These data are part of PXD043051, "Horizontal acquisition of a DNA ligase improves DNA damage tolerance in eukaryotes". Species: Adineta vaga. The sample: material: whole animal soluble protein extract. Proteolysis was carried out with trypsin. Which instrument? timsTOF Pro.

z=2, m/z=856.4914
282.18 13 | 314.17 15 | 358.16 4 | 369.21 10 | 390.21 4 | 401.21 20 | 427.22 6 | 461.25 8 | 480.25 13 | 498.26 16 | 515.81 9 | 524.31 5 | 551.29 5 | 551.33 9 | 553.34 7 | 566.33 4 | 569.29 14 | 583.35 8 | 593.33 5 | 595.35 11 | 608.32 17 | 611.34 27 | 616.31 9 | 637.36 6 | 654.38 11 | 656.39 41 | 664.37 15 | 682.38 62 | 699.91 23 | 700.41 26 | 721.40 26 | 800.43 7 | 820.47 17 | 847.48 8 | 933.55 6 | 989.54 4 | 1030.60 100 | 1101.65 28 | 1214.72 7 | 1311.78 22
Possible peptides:
#1 ALESPLAPIVIFATNR (prob. 0.99)
Molecular formula: C79H130N20O22
Precursor mass error: +0.8 ppm
Bond coverage: 11 of 15
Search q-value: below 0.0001
Neutral mass: 1710.968 Da
Peak identities: y3+ = 390.21 | y4+ = 461.25 | y5+ = 608.32 | y6+ = 721.40 | y7+ = 820.47 | y8+ = 933.55 | y9+ = 1030.60 | y9++ = 515.81 | y10+ = 1101.65 | y10++ = 551.33 | y11+ = 1214.72 | y12+ = 1311.78 | y12++ = 656.39 | y13++ = 699.91 | b3+ = 314.17 | b4+ = 401.21 | b5+ = 498.26 | b6+ = 611.34 | b7+ = 682.38 | b5-H2O+ = 480.25 | b6-H2O+ = 593.33 | b7-H2O+ = 664.37 | a6+ = 583.35 | a7+ = 654.38 | parent-H2O++ = 847.48 | internal PLA = 282.18 | internal SPLA = 369.21 | internal LESP = 427.22 | y13++ isotope = 700.41